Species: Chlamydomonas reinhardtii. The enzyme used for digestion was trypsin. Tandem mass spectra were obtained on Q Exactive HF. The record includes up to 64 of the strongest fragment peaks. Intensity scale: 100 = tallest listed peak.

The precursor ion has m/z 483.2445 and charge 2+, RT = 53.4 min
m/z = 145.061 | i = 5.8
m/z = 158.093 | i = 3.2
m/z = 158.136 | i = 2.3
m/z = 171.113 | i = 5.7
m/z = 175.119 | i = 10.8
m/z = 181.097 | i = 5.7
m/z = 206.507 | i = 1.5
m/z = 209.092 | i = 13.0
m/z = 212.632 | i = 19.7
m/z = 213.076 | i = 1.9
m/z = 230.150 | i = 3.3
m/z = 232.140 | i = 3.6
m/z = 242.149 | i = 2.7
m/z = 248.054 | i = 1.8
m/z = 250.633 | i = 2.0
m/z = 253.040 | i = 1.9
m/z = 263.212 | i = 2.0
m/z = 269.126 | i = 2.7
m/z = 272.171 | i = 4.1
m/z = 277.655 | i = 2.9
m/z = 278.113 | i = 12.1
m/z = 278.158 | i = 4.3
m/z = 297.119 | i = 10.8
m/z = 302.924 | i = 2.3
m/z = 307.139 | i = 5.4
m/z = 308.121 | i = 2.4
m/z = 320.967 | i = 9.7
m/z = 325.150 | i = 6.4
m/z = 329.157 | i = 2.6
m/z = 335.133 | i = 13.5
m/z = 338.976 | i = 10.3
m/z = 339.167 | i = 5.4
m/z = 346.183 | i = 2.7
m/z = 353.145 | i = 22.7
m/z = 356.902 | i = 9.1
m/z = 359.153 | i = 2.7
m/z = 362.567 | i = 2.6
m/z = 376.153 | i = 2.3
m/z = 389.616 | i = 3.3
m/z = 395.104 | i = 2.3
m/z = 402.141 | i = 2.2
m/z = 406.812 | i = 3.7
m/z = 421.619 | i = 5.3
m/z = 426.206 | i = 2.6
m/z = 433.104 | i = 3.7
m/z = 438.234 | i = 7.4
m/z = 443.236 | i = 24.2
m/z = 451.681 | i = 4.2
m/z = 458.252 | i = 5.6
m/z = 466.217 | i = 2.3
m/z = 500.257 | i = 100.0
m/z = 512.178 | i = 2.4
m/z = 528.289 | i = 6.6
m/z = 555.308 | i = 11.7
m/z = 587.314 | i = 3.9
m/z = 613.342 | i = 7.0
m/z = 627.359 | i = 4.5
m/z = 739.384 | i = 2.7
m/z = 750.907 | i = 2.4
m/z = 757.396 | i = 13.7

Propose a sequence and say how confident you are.
(pyro)-QPSGLGPNGR 99%

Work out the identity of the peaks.
SG internal at 145.06; y1-NH3 at 158.09; GL internal at 171.11; y1 at 175.12; a2 at 181.10; b2 at 209.09; y2 at 232.14; y5++ at 250.63; GPN internal at 269.13; b3-H2O at 278.11; a4 at 325.15; y3-NH3 at 329.16; b4-H2O at 335.13; y3 at 346.18; b4 at 353.15; y4-NH3 at 426.21; y4 at 443.24; y5 at 500.26; y6 at 613.34; y8-H2O at 739.38; y8 at 757.40

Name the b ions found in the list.
b2 and b4.